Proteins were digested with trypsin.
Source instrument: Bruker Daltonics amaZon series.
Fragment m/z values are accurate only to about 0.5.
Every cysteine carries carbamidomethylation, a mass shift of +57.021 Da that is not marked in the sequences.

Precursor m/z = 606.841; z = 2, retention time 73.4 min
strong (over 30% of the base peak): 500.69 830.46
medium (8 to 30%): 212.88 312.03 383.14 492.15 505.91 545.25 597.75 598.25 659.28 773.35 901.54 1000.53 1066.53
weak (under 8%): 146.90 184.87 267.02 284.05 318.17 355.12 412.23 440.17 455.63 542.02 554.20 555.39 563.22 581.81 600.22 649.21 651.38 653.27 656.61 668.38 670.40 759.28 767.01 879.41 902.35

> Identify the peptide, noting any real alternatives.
{"LVVAGNNPMGIK": 0.99}

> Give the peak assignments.
y1 (146.90), y5 (545.25), y6 (659.28), y7 (773.35), y8 (830.46), y9 (901.54), y10 (1000.53), y10^2 (500.69), b2 (212.88), b3 (312.03), b4 (383.14), b5 (440.17), b6 (554.20), b7 (668.38), b11 (1066.53), b7-17 (651.38), b9-17 (879.41), a3 (284.05), a4 (355.12), a5 (412.23), p-18^2 (597.75), y9 M+1 (902.35)

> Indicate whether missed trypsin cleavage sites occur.
The peptide contains none.